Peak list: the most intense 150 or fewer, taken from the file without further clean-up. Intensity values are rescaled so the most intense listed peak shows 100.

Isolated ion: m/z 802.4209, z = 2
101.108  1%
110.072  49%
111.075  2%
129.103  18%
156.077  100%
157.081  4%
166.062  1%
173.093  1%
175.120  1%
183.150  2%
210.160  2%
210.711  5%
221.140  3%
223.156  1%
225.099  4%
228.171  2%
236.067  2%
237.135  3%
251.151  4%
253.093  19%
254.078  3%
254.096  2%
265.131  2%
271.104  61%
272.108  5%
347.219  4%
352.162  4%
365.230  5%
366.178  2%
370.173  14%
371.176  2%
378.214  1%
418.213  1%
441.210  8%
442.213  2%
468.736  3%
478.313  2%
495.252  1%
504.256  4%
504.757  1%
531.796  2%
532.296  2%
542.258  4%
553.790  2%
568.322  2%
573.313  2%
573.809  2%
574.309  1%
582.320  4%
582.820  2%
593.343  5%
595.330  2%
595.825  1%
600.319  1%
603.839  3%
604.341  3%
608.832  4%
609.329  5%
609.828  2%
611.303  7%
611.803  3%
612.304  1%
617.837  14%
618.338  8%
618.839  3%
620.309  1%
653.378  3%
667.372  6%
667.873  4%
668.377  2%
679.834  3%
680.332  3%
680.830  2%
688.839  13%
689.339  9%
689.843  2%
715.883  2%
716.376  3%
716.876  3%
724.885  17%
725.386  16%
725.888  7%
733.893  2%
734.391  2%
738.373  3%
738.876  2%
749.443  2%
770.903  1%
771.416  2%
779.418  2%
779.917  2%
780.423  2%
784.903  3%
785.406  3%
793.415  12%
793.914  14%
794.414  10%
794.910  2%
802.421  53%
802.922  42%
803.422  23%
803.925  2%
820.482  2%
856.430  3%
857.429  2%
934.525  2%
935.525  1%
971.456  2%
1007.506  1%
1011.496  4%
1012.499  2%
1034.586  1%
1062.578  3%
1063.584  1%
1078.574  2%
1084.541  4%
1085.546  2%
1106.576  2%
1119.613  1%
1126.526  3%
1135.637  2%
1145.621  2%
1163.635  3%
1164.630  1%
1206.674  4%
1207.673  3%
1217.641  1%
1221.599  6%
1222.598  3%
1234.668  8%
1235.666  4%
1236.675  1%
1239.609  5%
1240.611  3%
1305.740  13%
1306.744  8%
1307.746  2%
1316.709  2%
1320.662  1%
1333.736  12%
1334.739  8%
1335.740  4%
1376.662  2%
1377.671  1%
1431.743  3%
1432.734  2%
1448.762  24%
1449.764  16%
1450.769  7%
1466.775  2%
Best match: KVHLDRANQTAVDH [high]
Measured neutral mass: 1602.827 Da
Matched peaks: 101.108 (a_1), 110.072 (immonium H), 111.075 (immonium H isotope), 156.077 (y_1), 157.081 (y_1 isotope), 173.093 (TA internal), 210.160 (b_2-H2O), 223.156 (HL-CO internal), 228.171 (b_2), 237.135 (VH internal), 251.151 (HL internal), 253.093 (y_2-H2O), 254.096 (y_2-H2O isotope), 271.104 (y_2), 272.108 (y_2 isotope), 347.219 (b_3-H2O), 352.162 (y_3-H2O), 365.230 (b_3), 366.178 (HLD internal), 370.173 (y_3), 371.176 (y_3 isotope), 441.210 (y_4), 442.213 (y_4 isotope), 478.313 (b_4), 531.796 (b_9++), 532.296 (b_9++ isotope), 542.258 (y_5), 573.313 (b_10-H2O++), 573.809 (b_10-NH3++), 574.309 (b_10-NH3++ isotope), 582.320 (b_10++), 582.820 (b_10++ isotope), 593.343 (b_5), 608.832 (b_11-H2O++), 609.329 (b_11-NH3++), 609.828 (b_11-NH3++ isotope), 611.303 (y_11-H2O++), 611.803 (y_11-H2O++ isotope), 612.304 (y_11-H2O++ 2nd isotope), 617.837 (b_11++), 618.338 (b_11++ isotope), 618.839 (b_11++ 2nd isotope), 620.309 (y_11++), 667.372 (b_12++), 667.873 (b_12++ isotope), 668.377 (b_12++ 2nd isotope), 679.834 (y_12-H2O++), 680.332 (y_12-NH3++), 680.830 (y_12-NH3++ isotope), 688.839 (y_12++), 689.339 (y_12++ isotope), 689.843 (y_12++ 2nd isotope), 715.883 (b_13-H2O++), 716.376 (b_13-NH3++), 716.876 (b_13-NH3++ isotope), 724.885 (b_13++), 725.386 (b_13++ isotope), 725.888 (b_13++ 2nd isotope), 738.373 (y_13++), 738.876 (y_13++ isotope), 749.443 (b_6), 793.415 (precursor-H2O++), 793.914 (precursor-NH3++), 794.414 (precursor-NH3++ isotope), 794.910 (precursor-NH3++ 2nd isotope), 802.421 (precursor++), 802.922 (precursor++ isotope), 803.422 (precursor++ 2nd isotope), 803.925 (precursor++ 3rd isotope), 820.482 (b_7), 934.525 (b_8), 935.525 (b_8 isotope), 1011.496 (y_9), 1012.499 (y_9 isotope), 1034.586 (a_9), 1062.578 (b_9), 1063.584 (b_9 isotope), 1126.526 (y_10), 1135.637 (a_10), 1145.621 (b_10-H2O), 1163.635 (b_10), 1164.630 (b_10 isotope), 1206.674 (a_11), 1207.673 (a_11 isotope), 1217.641 (b_11-NH3), 1221.599 (y_11-H2O), 1222.598 (y_11-H2O isotope), 1234.668 (b_11), 1235.666 (b_11 isotope), 1236.675 (b_11 2nd isotope), 1239.609 (y_11), 1240.611 (y_11 isotope), 1305.740 (a_12), 1306.744 (a_12 isotope), 1307.746 (a_12 2nd isotope), 1316.709 (b_12-NH3), 1333.736 (b_12), 1334.739 (b_12 isotope), 1335.740 (b_12 2nd isotope), 1376.662 (y_12), 1377.671 (y_12 isotope), 1431.743 (b_13-NH3), 1448.762 (b_13), 1449.764 (b_13 isotope), 1450.769 (b_13 2nd isotope)

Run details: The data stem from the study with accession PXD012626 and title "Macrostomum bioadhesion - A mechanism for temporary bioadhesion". Sample: Macrostomum lignano. The sample: strain: DV1; material: tail tissue; extract: deglycosylated. Enzyme used for proteolysis: Lys-N. Recorded with HCD fragmentation (instrument: Q Exactive).